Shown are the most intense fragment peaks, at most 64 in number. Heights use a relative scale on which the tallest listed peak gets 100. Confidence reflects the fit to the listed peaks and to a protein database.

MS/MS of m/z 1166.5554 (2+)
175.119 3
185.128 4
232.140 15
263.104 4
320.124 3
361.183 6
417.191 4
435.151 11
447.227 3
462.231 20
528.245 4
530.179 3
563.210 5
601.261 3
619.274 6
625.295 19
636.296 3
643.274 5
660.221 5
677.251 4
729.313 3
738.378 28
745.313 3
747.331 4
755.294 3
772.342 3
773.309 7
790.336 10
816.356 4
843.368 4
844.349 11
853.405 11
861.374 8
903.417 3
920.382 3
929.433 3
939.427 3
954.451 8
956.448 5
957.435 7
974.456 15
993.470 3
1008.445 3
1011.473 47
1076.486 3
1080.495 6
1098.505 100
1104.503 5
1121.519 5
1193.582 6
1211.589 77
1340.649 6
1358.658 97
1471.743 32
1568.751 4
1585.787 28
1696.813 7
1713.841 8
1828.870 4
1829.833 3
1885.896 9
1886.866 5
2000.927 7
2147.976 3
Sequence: AIFDGDQNLFLSGTDLYTEGR
Certainty: confident
Modified residues: none
Intensity explained: 88%
Bond coverage: 19 of 20
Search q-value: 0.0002
Protein's organism: Segatella baroniae
Precursor neutral mass: 2331.096 Da
Peak identities:
175.119 3 y1
185.128 4 b2
232.140 15 y2
263.104 4 int(FD)
320.124 3 int(FDG)
361.183 6 y3
417.191 4 n/a
435.151 11 int(FDGD)
447.227 3 b4
462.231 20 y4
528.245 4 n/a
530.179 3 n/a
563.210 5 n/a
601.261 3 b6-H2O
619.274 6 b6
625.295 19 y5
636.296 3 n/a
643.274 5 n/a
660.221 5 n/a
677.251 4 n/a
729.313 3 b7-H2O
738.378 28 y6
745.313 3 n/a
747.331 4 b7
755.294 3 n/a
772.342 3 n/a
773.309 7 n/a
790.336 10 n/a
816.356 4 n/a
843.368 4 b8-H2O
844.349 11 b8-NH3
853.405 11 y7
861.374 8 b8
903.417 3 n/a
920.382 3 n/a
929.433 3 n/a
939.427 3 n/a
954.451 8 y8
956.448 5 b9-H2O
957.435 7 b9-NH3
974.456 15 b9
993.470 3 y9-H2O
1008.445 3 n/a
1011.473 47 y9
1076.486 3 n/a
1080.495 6 y10-H2O
1098.505 100 y10
1104.503 5 b10-NH3
1121.519 5 b10
1193.582 6 y11-H2O
1211.589 77 y11
1340.649 6 y12-H2O
1358.658 97 y12
1471.743 32 y13
1568.751 4 y14-NH3
1585.787 28 y14
1696.813 7 y15-NH3
1713.841 8 y15
1828.870 4 y16
1829.833 3 n/a
1885.896 9 y17
1886.866 5 n/a
2000.927 7 y18
2147.976 3 y19

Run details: Sample species: Segatella baroniae B14. Recorded for this sample: strain: B14; material: cells; medium: M2-B. The protease here was trypsin. Acquired on Q Exactive HF with HCD.